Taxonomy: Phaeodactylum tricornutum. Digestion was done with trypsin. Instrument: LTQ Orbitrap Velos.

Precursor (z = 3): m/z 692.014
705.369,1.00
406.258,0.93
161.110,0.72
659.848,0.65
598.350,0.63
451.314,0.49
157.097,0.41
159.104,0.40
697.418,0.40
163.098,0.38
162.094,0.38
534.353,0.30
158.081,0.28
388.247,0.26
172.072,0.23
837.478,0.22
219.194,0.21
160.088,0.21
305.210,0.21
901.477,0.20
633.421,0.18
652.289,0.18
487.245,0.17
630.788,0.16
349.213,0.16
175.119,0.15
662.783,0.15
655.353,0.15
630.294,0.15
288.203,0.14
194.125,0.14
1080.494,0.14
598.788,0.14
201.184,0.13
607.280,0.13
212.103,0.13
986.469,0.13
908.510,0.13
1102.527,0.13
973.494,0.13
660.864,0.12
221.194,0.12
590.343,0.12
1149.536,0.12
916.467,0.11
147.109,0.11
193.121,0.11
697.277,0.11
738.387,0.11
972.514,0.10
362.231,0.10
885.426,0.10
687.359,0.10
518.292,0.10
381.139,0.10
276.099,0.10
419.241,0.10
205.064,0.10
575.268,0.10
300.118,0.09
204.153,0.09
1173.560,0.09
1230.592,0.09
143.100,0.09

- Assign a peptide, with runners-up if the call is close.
  (+304.21)-TPSDPNGEAGM(+15.99)VM(+15.99)K(+304.21)
Assignment confidence: very strong

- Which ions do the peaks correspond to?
  - int. AGM(+15.99), 276.099
- int. PSD, 300.118
- intact tag, 305.210
- y3²⁺, 349.213
- b1, 406.258
- y1, 451.314
- y2-CH4SO, 534.353
- b3, 590.343
- y2, 598.350
- y3-CH4SO, 633.421
- b4-H2O, 687.359
- y3, 697.418
- b4, 705.369
- y5-CH4SO, 837.478
- y5, 901.477
- y6-CH4SO, 908.510
- b6, 916.467
- y6, 972.514
- b7, 973.494
- b8, 1102.527
- b9, 1173.560
- b10, 1230.592